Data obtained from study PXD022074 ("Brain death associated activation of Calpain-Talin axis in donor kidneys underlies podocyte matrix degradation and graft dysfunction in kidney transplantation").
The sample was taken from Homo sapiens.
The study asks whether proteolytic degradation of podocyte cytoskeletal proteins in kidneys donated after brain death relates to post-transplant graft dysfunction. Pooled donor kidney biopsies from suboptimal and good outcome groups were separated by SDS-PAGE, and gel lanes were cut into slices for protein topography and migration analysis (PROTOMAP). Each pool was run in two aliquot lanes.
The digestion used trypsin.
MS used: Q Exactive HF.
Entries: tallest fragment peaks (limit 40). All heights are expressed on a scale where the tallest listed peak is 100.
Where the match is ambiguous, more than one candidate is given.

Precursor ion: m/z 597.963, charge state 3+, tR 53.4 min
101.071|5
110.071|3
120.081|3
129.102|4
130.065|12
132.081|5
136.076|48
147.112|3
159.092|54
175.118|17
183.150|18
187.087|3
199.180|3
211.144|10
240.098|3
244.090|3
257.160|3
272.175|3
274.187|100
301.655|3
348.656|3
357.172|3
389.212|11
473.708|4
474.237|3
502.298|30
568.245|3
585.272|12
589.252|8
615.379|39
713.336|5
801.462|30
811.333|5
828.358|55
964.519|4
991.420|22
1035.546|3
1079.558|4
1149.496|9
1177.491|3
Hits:
1. DGRQQQDYWLIDVR, 99%
Modified residues: none
Calculated monoisotopic mass: 1790.8700 Da
Bond coverage: 9 of 13
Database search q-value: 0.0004
From protein: Aminopeptidase N (ANPEP, P15144)
Protein positions: 593-606
Taxon: Homo sapiens
Order not shown by the fragments: D1-Q5
Interpreted peaks:
274.187	y2
828.358	b7
159.092	imm. W
136.076	imm. Y
615.379	y5
801.462	y6
502.298	y4
991.420	b8
175.118	y1
585.272	b5
389.212	y3
589.252	b9²⁺
713.336	b6
811.333	b7-NH3
101.071	imm. Q
1079.558	y8
964.519	y7
244.090	internal QD
357.172	b6²⁺
568.245	b5-NH3
257.160	y2-NH3
1177.491	b9
348.656	b6-NH3²⁺